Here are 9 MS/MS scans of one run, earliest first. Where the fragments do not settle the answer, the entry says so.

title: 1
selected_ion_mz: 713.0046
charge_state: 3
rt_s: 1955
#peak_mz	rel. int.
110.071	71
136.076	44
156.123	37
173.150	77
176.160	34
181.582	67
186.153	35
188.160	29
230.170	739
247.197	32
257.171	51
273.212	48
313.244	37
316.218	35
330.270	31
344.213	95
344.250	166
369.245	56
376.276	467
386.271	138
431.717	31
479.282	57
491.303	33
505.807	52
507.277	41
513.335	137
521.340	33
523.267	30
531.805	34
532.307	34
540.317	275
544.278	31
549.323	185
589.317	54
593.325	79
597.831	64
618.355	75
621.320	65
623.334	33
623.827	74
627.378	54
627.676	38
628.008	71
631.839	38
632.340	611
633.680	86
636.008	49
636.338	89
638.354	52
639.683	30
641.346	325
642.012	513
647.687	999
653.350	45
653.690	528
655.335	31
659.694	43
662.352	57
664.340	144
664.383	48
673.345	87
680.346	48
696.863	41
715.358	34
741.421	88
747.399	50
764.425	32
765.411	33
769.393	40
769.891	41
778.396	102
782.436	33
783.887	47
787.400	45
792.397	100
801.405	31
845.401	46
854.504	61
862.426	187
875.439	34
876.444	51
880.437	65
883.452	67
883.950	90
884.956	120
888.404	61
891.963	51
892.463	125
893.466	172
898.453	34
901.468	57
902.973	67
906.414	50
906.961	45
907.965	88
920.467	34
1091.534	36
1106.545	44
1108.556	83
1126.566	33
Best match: [TMT6plex]-RYS[Phospho]EDS[Phospho]RINNHK[TMT6plex] - 0.99
Intensity explained: 27%
Protein's organism: Plasmodium falciparum
Fragment assignments: 110.071 Imm-H, 136.076 Imm-Y, 230.170 intact tag, 257.171 y2++, 376.276 y1, 386.271 b1, 431.717 b5-H3PO4++, 505.807 y6++, 513.335 y2, 521.340 a2, 532.307 b2-NH3, 540.317 y7-H3PO4++, 597.831 y8-H3PO4++, 618.355 b3-H3PO4, 627.378 y3, 662.352 y9-H3PO4++, 680.346 parent-H3PO4+++, 741.421 y4, 747.399 b4-H3PO4, 854.504 y5, 862.426 b5-H3PO4

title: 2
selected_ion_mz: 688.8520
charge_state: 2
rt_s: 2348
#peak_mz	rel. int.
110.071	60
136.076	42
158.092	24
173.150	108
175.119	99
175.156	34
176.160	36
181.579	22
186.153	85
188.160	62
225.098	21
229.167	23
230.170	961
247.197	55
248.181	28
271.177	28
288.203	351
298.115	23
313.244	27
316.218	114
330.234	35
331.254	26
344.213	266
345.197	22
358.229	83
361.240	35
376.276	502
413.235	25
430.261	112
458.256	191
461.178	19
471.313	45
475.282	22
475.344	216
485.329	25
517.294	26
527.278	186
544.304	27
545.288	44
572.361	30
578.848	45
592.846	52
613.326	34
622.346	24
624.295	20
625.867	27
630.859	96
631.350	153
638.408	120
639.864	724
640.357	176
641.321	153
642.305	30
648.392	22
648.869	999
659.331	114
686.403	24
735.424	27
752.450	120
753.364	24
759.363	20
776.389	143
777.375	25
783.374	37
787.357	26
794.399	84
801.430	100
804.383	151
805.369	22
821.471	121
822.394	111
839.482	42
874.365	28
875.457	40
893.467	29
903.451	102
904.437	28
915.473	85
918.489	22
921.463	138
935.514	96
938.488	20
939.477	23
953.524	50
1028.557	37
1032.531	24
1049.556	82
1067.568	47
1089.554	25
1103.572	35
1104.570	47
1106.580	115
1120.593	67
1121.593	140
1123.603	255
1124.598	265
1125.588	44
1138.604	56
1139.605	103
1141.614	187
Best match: [TMT6plex]-NNS[Phospho]NYVK[TMT6plex] - 0.99
Intensity explained: 41%
Protein's organism: Plasmodium falciparum
Fragment assignments: 136.076 Imm-Y, 230.170 intact tag, 316.218 a1, 344.213 b1, 376.276 y1, 430.261 a2, 458.256 b2, 475.344 y2, 527.278 b3-H3PO4, 638.408 y3, 639.864 parent-H3PO4++, 641.321 b4-H3PO4, 735.424 y4-NH3, 752.450 y4, 804.383 b5-H3PO4, 821.471 y5-H3PO4, 903.451 b6-H3PO4, 935.514 y6-H3PO4

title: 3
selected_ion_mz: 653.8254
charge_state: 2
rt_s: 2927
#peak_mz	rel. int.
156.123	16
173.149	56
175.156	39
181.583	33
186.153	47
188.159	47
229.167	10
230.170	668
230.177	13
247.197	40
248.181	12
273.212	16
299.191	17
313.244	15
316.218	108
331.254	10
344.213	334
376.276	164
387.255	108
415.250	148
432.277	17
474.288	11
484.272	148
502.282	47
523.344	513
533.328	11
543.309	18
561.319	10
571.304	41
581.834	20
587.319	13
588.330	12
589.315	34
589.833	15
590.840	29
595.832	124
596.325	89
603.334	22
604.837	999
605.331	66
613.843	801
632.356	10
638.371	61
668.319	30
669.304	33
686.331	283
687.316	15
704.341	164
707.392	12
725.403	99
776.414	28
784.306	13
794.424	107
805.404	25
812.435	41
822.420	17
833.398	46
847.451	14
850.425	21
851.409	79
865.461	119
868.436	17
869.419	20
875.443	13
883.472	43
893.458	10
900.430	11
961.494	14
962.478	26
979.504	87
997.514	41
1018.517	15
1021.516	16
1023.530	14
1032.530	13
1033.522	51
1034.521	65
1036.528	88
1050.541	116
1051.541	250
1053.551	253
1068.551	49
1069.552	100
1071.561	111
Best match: [TMT6plex]-NAS[Phospho]SDFK[TMT6plex] - 0.80 / [TMT6plex]-NASS[Phospho]DFK[TMT6plex] - 0.20
Protein's organism: Plasmodium falciparum
Fragment assignments for the first candidate: 230.170 intact tag, 316.218 a1, 344.213 b1, 376.276 y1, 387.255 a2, 415.250 b2, 484.272 b3-H3PO4, 523.344 y2, 571.304 b4-H3PO4, 604.837 parent-H3PO4++, 638.371 y3, 686.331 b5-H3PO4, 707.392 y4-H2O, 725.403 y4, 784.306 b5, 794.424 y5-H3PO4, 833.398 b6-H3PO4, 865.461 y6-H3PO4

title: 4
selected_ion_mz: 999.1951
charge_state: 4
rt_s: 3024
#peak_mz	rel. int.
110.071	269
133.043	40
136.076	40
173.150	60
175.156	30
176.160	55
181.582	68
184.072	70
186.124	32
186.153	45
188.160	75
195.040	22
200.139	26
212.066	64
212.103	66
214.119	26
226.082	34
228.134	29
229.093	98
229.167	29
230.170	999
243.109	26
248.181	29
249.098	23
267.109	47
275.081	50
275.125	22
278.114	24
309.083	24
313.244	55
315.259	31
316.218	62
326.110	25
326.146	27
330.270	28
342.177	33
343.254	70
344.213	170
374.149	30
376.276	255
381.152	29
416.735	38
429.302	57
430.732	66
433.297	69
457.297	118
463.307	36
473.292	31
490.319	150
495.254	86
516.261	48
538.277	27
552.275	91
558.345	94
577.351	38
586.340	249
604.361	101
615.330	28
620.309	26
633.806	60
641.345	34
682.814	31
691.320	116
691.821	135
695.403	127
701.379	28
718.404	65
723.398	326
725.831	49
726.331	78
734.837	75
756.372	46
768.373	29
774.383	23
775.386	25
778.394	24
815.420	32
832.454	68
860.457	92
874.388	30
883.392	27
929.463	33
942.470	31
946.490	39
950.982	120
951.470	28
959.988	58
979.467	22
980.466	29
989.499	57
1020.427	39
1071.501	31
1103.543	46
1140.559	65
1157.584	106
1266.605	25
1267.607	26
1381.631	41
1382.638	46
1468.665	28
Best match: [TMT6plex]-LNEHHENYDSSS[Phospho]GTC[Carbamidomethyl]NVNNINQPNNNNNNK[TMT6plex] - 0.35 / [TMT6plex]-LNEHHENYDSS[Phospho]SGTC[Carbamidomethyl]NVNNINQPNNNNNNK[TMT6plex] - 0.35 / [TMT6plex]-LNEHHENYDSSSGT[Phospho]C[Carbamidomethyl]NVNNINQPNNNNNNK[TMT6plex] - 0.20 / [TMT6plex]-LNEHHENYDS[Phospho]SSGTC[Carbamidomethyl]NVNNINQPNNNNNNK[TMT6plex] - 0.05
Protein's organism: Plasmodium falciparum
Fragment assignments for the first candidate: 110.071 Imm-H, 133.043 Imm-C(cam), 136.076 Imm-Y, 186.124 internal-NV-CO, 200.139 internal-NI-CO, 212.103 internal-PN, 214.119 internal-NV, 228.134 internal-NI, 229.093 internal-NN, 230.170 intact tag, 243.109 internal-NQ, 249.098 internal-EH-H2O, 267.109 internal-EH, 275.081 internal-C[Carbamidomethyl]N, 275.125 internal-HH, 278.114 internal-NY, 315.259 a1, 326.146 internal-PNN, 342.177 internal-NNI, 343.254 b1, 374.149 internal-C[Carbamidomethyl]NV, 376.276 y1, 381.152 internal-NEH, 429.302 a2, 430.732 b5++, 457.297 b2, 473.292 y2-NH3, 490.319 y2, 495.254 b6++, 552.275 b7++, 558.345 a3, 586.340 b3, 604.361 y3, 633.806 b8++, 682.814 b9-NH3++, 691.320 b9++, 691.821 b9++ iso1, 695.403 a4, 701.379 y4-NH3, 718.404 y4, 723.398 b4, 725.831 b10-H2O++, 726.331 b10-H2O++ iso1, 734.837 b10++, 815.420 y5-NH3, 832.454 y5, 860.457 b5, 929.463 y6-NH3, 946.490 y6, 989.499 b6, 1103.543 b7, 1140.559 y8-NH3, 1157.584 y8, 1266.605 b8, 1267.607 b8 iso1, 1381.631 b9, 1382.638 b9 iso1, 1468.665 b10

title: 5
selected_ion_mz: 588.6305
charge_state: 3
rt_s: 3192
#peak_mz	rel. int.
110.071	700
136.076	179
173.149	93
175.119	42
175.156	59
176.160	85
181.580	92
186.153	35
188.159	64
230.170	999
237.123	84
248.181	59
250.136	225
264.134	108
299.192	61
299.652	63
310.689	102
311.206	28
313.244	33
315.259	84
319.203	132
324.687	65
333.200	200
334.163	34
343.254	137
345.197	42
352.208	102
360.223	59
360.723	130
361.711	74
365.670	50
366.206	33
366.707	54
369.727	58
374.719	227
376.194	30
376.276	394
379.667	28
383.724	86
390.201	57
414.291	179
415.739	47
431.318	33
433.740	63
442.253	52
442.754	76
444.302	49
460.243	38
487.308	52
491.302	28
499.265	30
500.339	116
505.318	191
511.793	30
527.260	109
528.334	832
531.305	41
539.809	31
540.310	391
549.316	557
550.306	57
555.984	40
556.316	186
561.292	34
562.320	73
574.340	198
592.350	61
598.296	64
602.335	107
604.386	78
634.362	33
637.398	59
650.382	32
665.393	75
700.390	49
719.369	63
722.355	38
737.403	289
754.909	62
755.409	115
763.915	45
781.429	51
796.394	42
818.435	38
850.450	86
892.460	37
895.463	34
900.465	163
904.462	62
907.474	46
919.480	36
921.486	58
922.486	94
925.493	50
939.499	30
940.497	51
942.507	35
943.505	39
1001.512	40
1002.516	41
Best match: [TMT6plex]-IANHT[Phospho]YYSEK[TMT6plex] - 0.50 / [TMT6plex]-IANHTYYS[Phospho]EK[TMT6plex] - 0.50
Protein's organism: Plasmodium falciparum
Fragment assignments for the first candidate: 110.071 Imm-H, 136.076 Imm-Y, 230.170 intact tag, 315.259 a1, 324.687 b4-NH3++, 333.200 b4++, 343.254 b1, 374.719 b5-H3PO4++, 376.276 y1, 414.291 b2, 487.308 y2-H2O, 500.339 a3, 505.318 y2, 528.334 b3, 574.340 y3-H2O, 592.350 y3, 637.398 a4, 665.393 b4, 737.403 y4-H2O, 755.409 y4, 900.465 y5-H2O, 1001.512 y6-H3PO4, 1002.516 y6-H3PO4 iso1

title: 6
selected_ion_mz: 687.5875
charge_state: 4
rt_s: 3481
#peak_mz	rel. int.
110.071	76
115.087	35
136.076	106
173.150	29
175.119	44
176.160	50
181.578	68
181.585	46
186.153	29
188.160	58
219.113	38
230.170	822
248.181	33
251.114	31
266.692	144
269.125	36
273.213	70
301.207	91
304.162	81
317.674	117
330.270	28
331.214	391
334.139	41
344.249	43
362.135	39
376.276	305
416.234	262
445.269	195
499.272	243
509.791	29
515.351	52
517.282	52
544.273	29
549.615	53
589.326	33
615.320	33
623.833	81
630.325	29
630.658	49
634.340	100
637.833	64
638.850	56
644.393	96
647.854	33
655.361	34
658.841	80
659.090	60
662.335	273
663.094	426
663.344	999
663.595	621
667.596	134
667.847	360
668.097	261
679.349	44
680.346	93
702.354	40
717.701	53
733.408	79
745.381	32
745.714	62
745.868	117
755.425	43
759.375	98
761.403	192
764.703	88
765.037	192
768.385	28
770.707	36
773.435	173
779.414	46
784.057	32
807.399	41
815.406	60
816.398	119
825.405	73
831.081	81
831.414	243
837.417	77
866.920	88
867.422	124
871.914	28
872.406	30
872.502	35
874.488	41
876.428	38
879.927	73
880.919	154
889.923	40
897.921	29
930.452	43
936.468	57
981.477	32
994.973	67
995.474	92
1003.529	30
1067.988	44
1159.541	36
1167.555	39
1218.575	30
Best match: [TMT6plex]-ADT[Phospho]YVLERDENNEVEERK[TMT6plex] - 0.99
Intensity explained: 58%
Protein's organism: Plasmodium falciparum
Fragment assignments: 136.076 Imm-Y, 230.170 intact tag, 266.692 y2++, 273.213 a1, 301.207 b1, 331.214 y3++, 376.276 y1, 416.234 b2, 445.269 y5++, 499.272 b3-H3PO4, 509.791 y6++, 515.351 y2-NH3, 549.615 y11+++, 615.320 y8-NH3++, 623.833 y8++, 630.325 y13+++, 630.658 y13+++ iso1, 637.833 b9-H3PO4++, 644.393 y3-NH3, 662.335 b4-H3PO4, 663.094 parent-H3PO4++++, 663.344 y14+++, 679.349 y9-H2O++, 702.354 b10-H3PO4++, 717.701 y15+++, 745.868 y10++, 759.375 b11-H3PO4++, 761.403 b5-H3PO4, 773.435 y4-NH3, 815.406 y11-NH3++, 816.398 b12-H3PO4++, 872.502 y5-NH3, 874.488 b6-H3PO4, 879.927 y12-NH3++, 880.919 b13-H3PO4++, 930.452 b14-H3PO4++, 936.468 y13-NH3++, 994.973 b15-H3PO4++, 995.474 b15-H3PO4++ iso1, 1003.529 b7-H3PO4

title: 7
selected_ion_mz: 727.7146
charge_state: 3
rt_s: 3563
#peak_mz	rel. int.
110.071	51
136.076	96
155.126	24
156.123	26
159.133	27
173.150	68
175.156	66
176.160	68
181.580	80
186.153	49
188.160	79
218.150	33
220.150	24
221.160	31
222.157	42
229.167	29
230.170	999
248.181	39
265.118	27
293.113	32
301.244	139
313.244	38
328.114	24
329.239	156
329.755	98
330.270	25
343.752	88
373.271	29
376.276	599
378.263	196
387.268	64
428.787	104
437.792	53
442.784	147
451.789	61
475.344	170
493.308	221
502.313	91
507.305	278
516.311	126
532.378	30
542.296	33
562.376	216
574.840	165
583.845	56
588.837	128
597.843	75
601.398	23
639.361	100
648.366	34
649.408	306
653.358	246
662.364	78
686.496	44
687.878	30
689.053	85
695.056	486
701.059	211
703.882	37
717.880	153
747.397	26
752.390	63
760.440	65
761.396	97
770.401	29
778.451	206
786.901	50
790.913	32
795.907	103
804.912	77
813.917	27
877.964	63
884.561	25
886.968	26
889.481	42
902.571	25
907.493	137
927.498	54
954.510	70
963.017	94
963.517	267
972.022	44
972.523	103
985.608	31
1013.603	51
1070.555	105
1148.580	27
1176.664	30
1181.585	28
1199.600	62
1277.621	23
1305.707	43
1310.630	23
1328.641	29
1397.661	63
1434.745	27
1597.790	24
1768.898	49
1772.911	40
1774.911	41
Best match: [TMT6plex]-VK[TMT6plex]S[Phospho]EEYEESSVK[TMT6plex] - 0.99
Intensity explained: 59%
Protein's organism: Plasmodium falciparum
Fragment assignments: 136.076 Imm-Y, 230.170 intact tag, 265.118 internal-EY-CO, 293.113 internal-EY, 301.244 a1, 329.239 b1, 343.752 b2++, 376.276 y1, 378.263 b3-H3PO4++, 442.784 b4-H3PO4++, 475.344 y2, 507.305 b5-H3PO4++, 562.376 y3, 588.837 b6-H3PO4++, 649.408 y4, 653.358 b7-H3PO4++, 686.496 b2, 695.056 parent-H3PO4+++, 717.880 b8-H3PO4++, 760.440 y5-H2O, 761.396 b9-H3PO4++, 778.451 y5, 804.912 b10-H3PO4++, 877.964 y11-H3PO4++, 884.561 b4-H3PO4, 889.481 y6-H2O, 907.493 y6, 1013.603 b5-H3PO4, 1070.555 y7, 1176.664 b6-H3PO4, 1181.585 y8-H2O, 1199.600 y8, 1305.707 b7-H3PO4, 1310.630 y9-H2O, 1328.641 y9, 1397.661 y10-H3PO4, 1434.745 b8-H3PO4

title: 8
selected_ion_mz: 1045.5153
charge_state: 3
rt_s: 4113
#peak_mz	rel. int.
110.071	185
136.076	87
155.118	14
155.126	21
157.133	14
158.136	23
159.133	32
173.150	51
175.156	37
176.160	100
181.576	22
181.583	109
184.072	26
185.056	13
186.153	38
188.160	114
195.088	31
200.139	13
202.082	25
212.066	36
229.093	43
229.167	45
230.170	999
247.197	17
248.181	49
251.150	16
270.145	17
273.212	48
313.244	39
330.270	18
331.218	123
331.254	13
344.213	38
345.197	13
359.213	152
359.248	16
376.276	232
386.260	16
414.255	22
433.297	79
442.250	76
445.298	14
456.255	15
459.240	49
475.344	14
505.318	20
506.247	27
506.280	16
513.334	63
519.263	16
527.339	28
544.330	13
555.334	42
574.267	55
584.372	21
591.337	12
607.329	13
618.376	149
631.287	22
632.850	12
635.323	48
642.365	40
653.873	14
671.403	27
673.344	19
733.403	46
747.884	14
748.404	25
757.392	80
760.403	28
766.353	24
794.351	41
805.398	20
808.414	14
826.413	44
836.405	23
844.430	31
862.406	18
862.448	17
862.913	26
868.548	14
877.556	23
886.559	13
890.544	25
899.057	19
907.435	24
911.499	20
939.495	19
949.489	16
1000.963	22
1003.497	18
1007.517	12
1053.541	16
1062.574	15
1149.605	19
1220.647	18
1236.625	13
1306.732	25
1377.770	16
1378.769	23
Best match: [TMT6plex]-EM[Oxidation]LS[Phospho]DSLNNSNNIASK[TMT6plex]EDGQGK[TMT6plex] - 0.55 / [TMT6plex]-EM[Oxidation]LSDS[Phospho]LNNSNNIASK[TMT6plex]EDGQGK[TMT6plex] - 0.25 / [TMT6plex]-EM[Oxidation]LSDSLNNS[Phospho]NNIASK[TMT6plex]EDGQGK[TMT6plex] - 0.10
Protein's organism: Plasmodium falciparum
Fragment assignments for the first candidate: 230.170 intact tag, 331.218 a1, 359.213 b1, 359.248 y1-NH3, 376.276 y1, 433.297 y2, 442.250 b2-CH4SO, 506.247 b2, 544.330 y3-NH3, 555.334 b3-CH4SO, 591.337 a3, 618.376 y4, 653.873 y8++, 733.403 y5, 844.430 y6-H2O, 862.448 y6, 1003.497 b7-H3PO4, 1306.732 y8, 1377.770 y9, 1378.769 y9 iso1

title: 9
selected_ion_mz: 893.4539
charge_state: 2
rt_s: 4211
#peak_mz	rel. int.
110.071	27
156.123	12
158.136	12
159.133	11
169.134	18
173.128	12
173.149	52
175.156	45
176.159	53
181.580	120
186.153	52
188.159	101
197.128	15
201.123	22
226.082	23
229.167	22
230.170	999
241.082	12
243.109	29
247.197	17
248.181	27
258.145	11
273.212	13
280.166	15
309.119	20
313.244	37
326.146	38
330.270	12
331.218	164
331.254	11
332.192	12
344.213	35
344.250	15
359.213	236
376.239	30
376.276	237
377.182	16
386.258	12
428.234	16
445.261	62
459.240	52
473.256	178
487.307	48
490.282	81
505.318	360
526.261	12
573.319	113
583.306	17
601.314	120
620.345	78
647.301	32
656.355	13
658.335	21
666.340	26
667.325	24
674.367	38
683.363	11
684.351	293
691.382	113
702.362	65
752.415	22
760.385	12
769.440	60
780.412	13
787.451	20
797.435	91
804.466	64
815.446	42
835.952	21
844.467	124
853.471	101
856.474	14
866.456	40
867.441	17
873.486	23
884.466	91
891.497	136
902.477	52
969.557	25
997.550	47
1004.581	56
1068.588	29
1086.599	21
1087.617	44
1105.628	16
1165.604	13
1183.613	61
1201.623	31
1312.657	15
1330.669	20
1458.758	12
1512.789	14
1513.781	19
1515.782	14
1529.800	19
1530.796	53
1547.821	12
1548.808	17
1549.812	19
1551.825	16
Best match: [TMT6plex]-ENQT[Phospho]ISLADEK[TMT6plex] - 0.60 / [TMT6plex]-ENQTIS[Phospho]LADEK[TMT6plex] - 0.40
Protein's organism: Plasmodium falciparum
Fragment assignments for the first candidate: 173.128 internal-IS-CO, 201.123 internal-IS, 230.170 intact tag, 243.109 internal-NQ, 331.218 a1, 359.213 b1, 376.276 y1, 445.261 a2, 473.256 b2, 487.307 y2-H2O, 505.318 y2, 573.319 a3, 583.306 b3-H2O, 601.314 b3, 620.345 y3, 684.351 b4-H3PO4, 691.382 y4, 797.435 b5-H3PO4, 804.466 y5, 844.467 parent-H3PO4++, 873.486 y6-H2O, 891.497 y6, 997.550 b7-H3PO4, 1004.581 y7, 1068.588 b8-H3PO4, 1087.617 y8-H3PO4, 1183.613 b9-H3PO4, 1312.657 b10-H3PO4

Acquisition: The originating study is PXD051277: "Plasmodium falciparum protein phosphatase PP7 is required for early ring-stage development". The origin of the sample is Plasmodium falciparum 3D7. Saponin-lysed schizont pellets, urea lysis, LysC/trypsin digestion, TMT10plex labelling and pooling, SMOAC (TiO2 then Fe-NTA) phosphopeptide enrichment, basic reversed-phase fractionation; Orbitrap Eclipse with HCD MS2 or SPS-MS3 acquisition. Conditions of this sample: strain: 3D7 DiCre PP7-HA:loxP; material: schizonts (saponin-lysed parasite pellet); medium: RPMI 1640 with Albumax II in human erythrocytes; extract: SMOAC phosphopeptide enrichment, basic reversed-phase fractionation; tmt channels: vehicle (DMSO) vs rapamycin-induced PP7 disruption, 5 each; fraction: fraction 4. enzyme=trypsin. Fragmentation by HCD; spectra measured on Orbitrap Eclipse.